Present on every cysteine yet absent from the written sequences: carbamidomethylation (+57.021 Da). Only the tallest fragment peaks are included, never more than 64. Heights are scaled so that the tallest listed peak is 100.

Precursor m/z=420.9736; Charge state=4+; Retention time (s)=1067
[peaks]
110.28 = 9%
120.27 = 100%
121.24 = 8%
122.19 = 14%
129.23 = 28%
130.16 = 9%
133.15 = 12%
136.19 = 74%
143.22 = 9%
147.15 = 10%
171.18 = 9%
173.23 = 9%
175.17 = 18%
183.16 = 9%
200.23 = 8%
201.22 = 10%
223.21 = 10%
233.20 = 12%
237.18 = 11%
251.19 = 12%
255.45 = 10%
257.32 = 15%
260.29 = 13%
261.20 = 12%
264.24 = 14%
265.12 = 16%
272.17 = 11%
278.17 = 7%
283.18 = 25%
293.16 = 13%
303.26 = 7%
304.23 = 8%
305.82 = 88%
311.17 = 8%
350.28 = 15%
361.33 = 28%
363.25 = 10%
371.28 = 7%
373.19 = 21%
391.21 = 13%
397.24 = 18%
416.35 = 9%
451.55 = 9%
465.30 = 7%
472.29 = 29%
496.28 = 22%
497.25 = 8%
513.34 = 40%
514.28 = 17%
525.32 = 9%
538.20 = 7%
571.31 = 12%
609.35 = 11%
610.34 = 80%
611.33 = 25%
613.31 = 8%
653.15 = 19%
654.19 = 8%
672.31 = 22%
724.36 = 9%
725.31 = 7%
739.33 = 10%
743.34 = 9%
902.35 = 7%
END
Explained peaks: {"120.27": "imm(F)", "136.19": "imm(Y)", "175.17": "y1", "257.32": "y4^2", "303.26": "y2", "305.82": "y5^2", "416.35": "y3", "496.28": "y4-17", "497.25": "y4-17+i", "513.34": "y4", "514.28": "y4+i", "525.32": "y8^2", "610.34": "y5", "611.33": "y5+i", "739.33": "y6", "902.35": "y7"}
Likeliest peptide: DQKPYFYEPPLKR, confident
Modifications: none
Elemental formula: C80H117N19O21
Monoisotopic mass: 1679.8671 Da
Error: -1.1 ppm
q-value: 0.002
Species: Drosophila melanogaster
Neutral mass: 1679.865 Da
Residues the ladder does not order: D1-Y5

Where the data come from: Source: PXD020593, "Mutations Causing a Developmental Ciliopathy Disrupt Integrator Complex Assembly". Species listed for the study: Drosophila melanogaster and Homo sapiens. Digested with trypsin. MS instrument: Orbitrap Fusion. Fragment m/z values are accurate only to about 0.5.